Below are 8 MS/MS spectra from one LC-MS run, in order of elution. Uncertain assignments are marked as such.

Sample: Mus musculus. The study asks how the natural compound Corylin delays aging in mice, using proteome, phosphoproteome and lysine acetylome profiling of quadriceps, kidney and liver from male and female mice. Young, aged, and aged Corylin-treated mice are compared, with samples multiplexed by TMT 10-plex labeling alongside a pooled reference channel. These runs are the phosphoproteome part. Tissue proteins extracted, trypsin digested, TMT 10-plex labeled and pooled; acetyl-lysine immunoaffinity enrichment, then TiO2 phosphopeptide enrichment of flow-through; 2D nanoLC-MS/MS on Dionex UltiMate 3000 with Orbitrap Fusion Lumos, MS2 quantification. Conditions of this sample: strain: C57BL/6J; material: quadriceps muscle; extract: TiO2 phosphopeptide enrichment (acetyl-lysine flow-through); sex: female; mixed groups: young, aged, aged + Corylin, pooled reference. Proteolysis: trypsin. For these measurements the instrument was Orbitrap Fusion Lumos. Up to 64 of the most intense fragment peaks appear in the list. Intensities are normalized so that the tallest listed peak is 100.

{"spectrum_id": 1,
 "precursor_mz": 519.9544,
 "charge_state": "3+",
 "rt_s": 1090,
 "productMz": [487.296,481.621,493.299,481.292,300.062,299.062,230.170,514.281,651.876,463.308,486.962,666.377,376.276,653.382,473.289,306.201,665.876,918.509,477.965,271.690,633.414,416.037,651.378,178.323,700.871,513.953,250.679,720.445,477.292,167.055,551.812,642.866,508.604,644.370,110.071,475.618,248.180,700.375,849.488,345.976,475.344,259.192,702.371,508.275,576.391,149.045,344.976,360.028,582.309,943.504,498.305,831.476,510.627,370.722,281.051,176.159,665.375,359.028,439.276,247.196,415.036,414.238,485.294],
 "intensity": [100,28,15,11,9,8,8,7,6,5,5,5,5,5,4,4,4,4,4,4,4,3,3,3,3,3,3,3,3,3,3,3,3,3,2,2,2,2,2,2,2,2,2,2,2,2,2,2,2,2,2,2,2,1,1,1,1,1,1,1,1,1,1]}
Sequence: [+229.1629]-RRS[+79.9663]ESGLSK[+229.1629]
Estimated probability: 0.99
Cleavages seen: 7 of 8
Peak identities: 230.170 = tag ion; 271.690 = b2++; 306.201 = b3-H3PO4++; 370.722 = b4-H3PO4++; 376.276 = y1; 414.238 = b5-H3PO4++; 463.308 = y2; 487.296 = p-H3PO4+++; 513.953 = p-H2O+++; 514.281 = p-NH3+++; 576.391 = y3; 633.414 = y4; 720.445 = y5; 831.476 = y6-H2O; 849.488 = y6; 918.509 = y7-H3PO4

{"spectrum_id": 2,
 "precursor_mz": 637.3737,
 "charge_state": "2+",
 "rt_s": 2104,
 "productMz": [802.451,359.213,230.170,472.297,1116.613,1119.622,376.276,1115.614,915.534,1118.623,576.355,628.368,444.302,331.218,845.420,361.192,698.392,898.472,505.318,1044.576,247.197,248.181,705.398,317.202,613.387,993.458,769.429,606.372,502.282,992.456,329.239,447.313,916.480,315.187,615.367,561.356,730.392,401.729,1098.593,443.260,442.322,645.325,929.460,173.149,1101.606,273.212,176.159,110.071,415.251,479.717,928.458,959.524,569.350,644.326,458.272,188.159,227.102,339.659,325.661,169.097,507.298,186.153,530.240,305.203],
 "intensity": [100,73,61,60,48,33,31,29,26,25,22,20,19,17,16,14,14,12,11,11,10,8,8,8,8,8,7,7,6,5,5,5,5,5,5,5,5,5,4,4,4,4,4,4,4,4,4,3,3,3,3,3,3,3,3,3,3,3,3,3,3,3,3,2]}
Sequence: [+229.1629]-ELPEAEK[+229.1629]
Estimated probability: 0.99
Cleavages seen: 6 of 6
Peak identities: 227.102 = int PE; 230.170 = tag ion; 331.218 = a1; 359.213 = b1; 376.276 = y1; 401.729 = y5++; 444.302 = a2; 458.272 = y6++; 472.297 = b2; 505.318 = y2; 569.350 = b3; 576.355 = y3; 628.368 = p-H2O++; 698.392 = b4; 705.398 = y4; 769.429 = b5; 802.451 = y5; 898.472 = b6; 915.534 = y6

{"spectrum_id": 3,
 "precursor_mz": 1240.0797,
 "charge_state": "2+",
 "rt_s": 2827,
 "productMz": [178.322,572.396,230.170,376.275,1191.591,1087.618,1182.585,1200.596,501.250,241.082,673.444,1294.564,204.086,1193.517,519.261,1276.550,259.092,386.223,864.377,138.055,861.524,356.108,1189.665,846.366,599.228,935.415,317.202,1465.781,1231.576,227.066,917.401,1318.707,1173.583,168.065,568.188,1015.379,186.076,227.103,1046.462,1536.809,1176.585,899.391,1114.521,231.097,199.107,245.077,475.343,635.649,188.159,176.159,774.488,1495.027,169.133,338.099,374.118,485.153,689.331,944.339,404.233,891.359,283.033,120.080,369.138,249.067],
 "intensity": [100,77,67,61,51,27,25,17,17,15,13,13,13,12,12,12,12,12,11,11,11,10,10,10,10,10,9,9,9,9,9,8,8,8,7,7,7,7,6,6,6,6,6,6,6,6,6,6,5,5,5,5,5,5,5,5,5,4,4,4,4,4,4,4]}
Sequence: [+229.1629]-SSDS[+79.9663]EEAFETPESTTPVK[+229.1629]
Estimated probability: 0.90
Could also be: [+229.1629]-SS[+79.9663]DSEEAFETPESTTPVK[+229.1629] [0.05]
Cleavages seen: 12 of 17
Peak identities for the first candidate: 120.080 = immonium F; 230.170 = tag ion; 317.202 = b1; 376.275 = y1; 386.223 = b2-H2O; 404.233 = b2; 475.343 = y2; 501.250 = b3-H2O; 519.261 = b3; 572.396 = y3; 673.444 = y4; 774.488 = y5; 846.366 = b6-H3PO4; 861.524 = y6; 917.401 = b7-H3PO4; 944.339 = b6; 1015.379 = b7; 1087.618 = y8; 1193.517 = b9-H3PO4; 1231.576 = p-NH3++; 1294.564 = b10-H3PO4

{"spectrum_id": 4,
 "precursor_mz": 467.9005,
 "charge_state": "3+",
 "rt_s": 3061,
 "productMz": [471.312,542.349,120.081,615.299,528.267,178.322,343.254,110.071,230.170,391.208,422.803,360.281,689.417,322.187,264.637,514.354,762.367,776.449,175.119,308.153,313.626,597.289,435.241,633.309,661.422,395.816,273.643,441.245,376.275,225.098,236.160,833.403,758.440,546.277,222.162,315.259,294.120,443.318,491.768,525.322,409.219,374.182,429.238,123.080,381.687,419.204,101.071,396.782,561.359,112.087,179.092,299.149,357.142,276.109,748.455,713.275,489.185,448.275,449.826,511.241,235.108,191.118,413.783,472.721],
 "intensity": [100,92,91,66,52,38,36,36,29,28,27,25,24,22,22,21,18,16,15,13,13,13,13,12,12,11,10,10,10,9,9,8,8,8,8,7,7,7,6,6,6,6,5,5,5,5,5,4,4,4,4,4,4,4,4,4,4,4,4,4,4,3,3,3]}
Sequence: [+229.1629]-LQAFSHS[+79.9663]FR
Estimated probability: 0.99
Cleavages seen: 8 of 8
Peak identities: 101.071 = immonium Q; 110.071 = immonium H; 112.087 = immonium R-NH3; 120.081 = immonium F; 175.119 = y1; 225.098 = int SH; 230.170 = tag ion; 235.108 = int FS; 264.637 = y4-H3PO4++; 308.153 = y5-H3PO4++; 313.626 = y4++; 315.259 = a1; 322.187 = y2; 343.254 = b1; 357.142 = y5++; 381.687 = y6-H3PO4++; 391.208 = y3-H3PO4; 435.241 = p-H3PO4+++; 443.318 = a2; 471.312 = b2; 489.185 = y3; 491.768 = b7-H3PO4++; 514.354 = a3; 525.322 = b3-NH3; 528.267 = y4-H3PO4; 542.349 = b3; 615.299 = y5-H3PO4; 661.422 = a4; 689.417 = b4; 713.275 = y5; 748.455 = a5; 758.440 = b5-H2O; 762.367 = y6-H3PO4; 776.449 = b5; 833.403 = y7-H3PO4

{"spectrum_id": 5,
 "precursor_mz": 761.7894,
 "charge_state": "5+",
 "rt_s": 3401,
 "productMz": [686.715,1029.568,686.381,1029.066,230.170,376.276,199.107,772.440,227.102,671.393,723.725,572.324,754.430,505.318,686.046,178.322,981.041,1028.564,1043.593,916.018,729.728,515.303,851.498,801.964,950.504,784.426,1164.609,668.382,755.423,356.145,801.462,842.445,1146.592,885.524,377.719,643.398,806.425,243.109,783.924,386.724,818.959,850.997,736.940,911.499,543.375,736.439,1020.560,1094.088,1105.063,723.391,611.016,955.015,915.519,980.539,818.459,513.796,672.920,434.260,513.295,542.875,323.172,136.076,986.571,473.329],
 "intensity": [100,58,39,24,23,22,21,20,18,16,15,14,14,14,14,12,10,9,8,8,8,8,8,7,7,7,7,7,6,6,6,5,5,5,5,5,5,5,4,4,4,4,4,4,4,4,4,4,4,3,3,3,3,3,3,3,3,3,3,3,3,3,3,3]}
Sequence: [+229.1629]-AVDGVTLTGINQTGDQSGQNK[+229.1629]PGS[+79.9663]VSSYEK[+229.1629]
Estimated probability: 0.85
Cleavages seen: 11 of 29
Peak identities: 136.076 = immonium Y; 230.170 = tag ion; 376.276 = y1; 505.318 = y2; 515.303 = b3; 572.324 = b4; 643.398 = a5; 668.382 = y3; 671.393 = b5; 754.430 = b6-H2O; 772.440 = b6; 818.459 = y11-H3PO4++; 818.959 = y11-H3PO4++ M+1; 842.445 = y5; 885.524 = b7; 986.571 = b8; 1043.593 = b9; 1164.609 = y9-H3PO4

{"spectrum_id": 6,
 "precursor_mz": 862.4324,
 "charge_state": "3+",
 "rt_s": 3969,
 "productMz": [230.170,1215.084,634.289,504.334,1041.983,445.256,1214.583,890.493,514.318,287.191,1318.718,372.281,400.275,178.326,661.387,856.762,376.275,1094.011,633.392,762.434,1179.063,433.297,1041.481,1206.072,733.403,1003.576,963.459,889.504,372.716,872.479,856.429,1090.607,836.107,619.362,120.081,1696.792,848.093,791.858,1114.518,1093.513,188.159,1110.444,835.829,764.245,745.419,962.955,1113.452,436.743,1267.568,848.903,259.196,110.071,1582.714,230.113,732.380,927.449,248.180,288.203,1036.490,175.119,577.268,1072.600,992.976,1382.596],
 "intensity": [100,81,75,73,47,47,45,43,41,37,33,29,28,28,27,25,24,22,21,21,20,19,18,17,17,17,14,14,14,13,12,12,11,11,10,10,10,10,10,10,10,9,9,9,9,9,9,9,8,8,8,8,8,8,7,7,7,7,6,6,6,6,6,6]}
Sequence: [+229.1629]-GINFTQLSIDNC[+45.9877]DRNDAGK[+229.1629]
Estimated probability: 0.99
Cleavages seen: 17 of 18
Peak identities: 120.081 = immonium F; 230.113 = int TQ; 230.170 = tag ion; 259.196 = a1; 287.191 = b1; 372.281 = a2; 376.275 = y1; 400.275 = b2; 433.297 = y2; 436.743 = y6-NH3++; 445.256 = y6++; 504.334 = y3; 514.318 = b3; 577.268 = y8++; 619.362 = y4; 633.392 = a4; 634.289 = y9++; 661.387 = b4; 733.403 = y5; 762.434 = b5; 791.858 = y12++; 856.429 = p-H2O+++; 856.762 = p-NH3+++; 872.479 = b6-H2O; 889.504 = y6; 890.493 = b6; 962.955 = y15++; 963.459 = y15++ M+1; 1003.576 = b7; 1036.490 = y16++; 1041.481 = b16++; 1072.600 = b8-H2O; 1090.607 = b8; 1093.513 = y17++; 1094.011 = y17++ M+1; 1267.568 = y9; 1318.718 = b10; 1382.596 = y10; 1582.714 = y12; 1696.792 = b13

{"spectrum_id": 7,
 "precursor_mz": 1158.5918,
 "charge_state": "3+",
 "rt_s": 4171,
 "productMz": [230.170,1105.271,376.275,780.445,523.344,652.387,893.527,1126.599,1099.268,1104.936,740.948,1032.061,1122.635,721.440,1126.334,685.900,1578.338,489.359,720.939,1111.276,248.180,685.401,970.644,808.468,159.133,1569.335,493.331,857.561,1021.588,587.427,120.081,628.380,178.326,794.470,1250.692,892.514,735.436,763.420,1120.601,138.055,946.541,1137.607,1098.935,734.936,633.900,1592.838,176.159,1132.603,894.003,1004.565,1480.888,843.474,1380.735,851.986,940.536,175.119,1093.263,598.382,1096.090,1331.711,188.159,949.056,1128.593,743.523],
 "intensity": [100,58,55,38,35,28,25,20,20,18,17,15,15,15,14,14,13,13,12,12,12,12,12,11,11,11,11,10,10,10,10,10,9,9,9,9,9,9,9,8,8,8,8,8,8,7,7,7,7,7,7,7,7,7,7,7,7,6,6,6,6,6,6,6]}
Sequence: [+229.1629]-K[+229.1629]RIEGGSS[+79.9663]NVFSM[+15.9949]FEQTQIQEFK[+229.1629]
Estimated probability: 0.65
Could also be: [+229.1629]-K[+229.1629]RIEGGS[+79.9663]SNVFSM[+15.9949]FEQTQIQEFK[+229.1629] [0.35]
Peak identities for the first candidate: 120.081 = immonium F; 230.170 = tag ion; 376.275 = y1; 493.331 = b4++; 523.344 = y2; 587.427 = b1; 628.380 = b8-H3PO4++; 652.387 = y3; 685.401 = b9-H3PO4++; 685.900 = b9-H3PO4++ M+1; 734.936 = b10-H3PO4++; 735.436 = b10-H3PO4++ M+1; 743.523 = b2; 763.420 = y4-NH3; 780.445 = y4; 808.468 = b11-H3PO4++; 851.986 = b12-H3PO4++; 893.527 = y5; 1004.565 = y6-NH3; 1021.588 = y6; 1122.635 = y7; 1250.692 = y8

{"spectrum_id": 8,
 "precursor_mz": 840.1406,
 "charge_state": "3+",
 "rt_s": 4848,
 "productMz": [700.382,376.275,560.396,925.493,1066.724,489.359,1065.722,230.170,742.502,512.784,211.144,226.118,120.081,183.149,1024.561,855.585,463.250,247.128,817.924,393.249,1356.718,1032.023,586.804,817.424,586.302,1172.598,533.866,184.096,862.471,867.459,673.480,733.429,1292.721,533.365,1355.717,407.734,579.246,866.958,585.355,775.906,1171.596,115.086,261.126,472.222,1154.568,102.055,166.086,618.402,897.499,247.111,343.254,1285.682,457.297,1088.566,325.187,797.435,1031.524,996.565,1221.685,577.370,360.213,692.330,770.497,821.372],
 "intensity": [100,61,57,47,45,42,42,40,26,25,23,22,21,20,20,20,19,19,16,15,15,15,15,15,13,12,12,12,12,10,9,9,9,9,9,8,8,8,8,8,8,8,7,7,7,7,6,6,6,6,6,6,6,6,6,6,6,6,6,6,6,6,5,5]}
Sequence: [+229.1629]-INQDPQVM[+15.9949]LAPLIS[+79.9663]IALK[+229.1629]
Estimated probability: 0.99
Cleavages seen: 13 of 17
Peak identities: 183.149 = int PL-CO; 211.144 = int PL; 226.118 = int PQ; 230.170 = tag ion; 247.111 = int VM[+15.9949]; 261.126 = int M[+15.9949]L; 325.187 = int PQV; 343.254 = b1; 376.275 = y1; 457.297 = b2; 472.222 = int PQVM[+15.9949]; 489.359 = y2; 533.365 = y8-H3PO4++; 533.866 = y8-H3PO4++ M+1; 560.396 = y3; 585.355 = b3; 673.480 = y4; 700.382 = b4; 742.502 = y5-H3PO4; 797.435 = b5; 855.585 = y6-H3PO4; 897.499 = a6; 925.493 = b6; 996.565 = a7; 1024.561 = b7; 1065.722 = y8-H3PO4; 1066.724 = y8-H3PO4 M+1; 1154.568 = b8-NH3; 1171.596 = b8; 1355.717 = b10